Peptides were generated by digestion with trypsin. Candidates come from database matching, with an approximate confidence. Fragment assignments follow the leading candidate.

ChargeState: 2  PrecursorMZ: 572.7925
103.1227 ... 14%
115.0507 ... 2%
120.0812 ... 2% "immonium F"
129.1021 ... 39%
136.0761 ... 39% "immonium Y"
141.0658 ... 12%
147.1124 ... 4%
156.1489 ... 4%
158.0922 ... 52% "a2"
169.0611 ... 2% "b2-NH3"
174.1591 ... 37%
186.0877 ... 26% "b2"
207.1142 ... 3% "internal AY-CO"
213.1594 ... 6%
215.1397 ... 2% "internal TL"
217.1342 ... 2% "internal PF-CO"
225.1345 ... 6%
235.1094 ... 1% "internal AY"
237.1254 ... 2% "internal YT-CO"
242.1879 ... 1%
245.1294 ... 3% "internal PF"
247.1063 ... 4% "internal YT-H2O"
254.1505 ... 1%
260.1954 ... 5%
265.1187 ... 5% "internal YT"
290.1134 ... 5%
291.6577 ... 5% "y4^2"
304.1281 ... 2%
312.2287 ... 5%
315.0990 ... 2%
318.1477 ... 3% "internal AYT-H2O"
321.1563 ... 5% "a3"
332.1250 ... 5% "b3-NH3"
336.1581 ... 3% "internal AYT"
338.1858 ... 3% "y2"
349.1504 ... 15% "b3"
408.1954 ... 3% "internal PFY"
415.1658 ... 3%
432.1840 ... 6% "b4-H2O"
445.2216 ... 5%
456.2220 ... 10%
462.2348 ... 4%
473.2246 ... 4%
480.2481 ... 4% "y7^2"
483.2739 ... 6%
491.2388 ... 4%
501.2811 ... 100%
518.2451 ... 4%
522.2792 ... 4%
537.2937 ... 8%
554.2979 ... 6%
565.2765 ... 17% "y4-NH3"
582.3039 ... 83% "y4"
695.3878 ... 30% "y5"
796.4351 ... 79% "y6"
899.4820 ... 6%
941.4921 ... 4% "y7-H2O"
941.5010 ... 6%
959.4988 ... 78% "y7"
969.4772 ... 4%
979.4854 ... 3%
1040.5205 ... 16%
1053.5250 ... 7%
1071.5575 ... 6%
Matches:
1. NAYTLPFYR	very high, 99%
Modified residues: none | Error: -0.7 ppm | Intensity explained: 58% | Backbone bonds with an ion: 5 of 8 | Observed mass: 1143.570 Da | Order not shown by the fragments: N1-A2, P6-F7, Y8-R9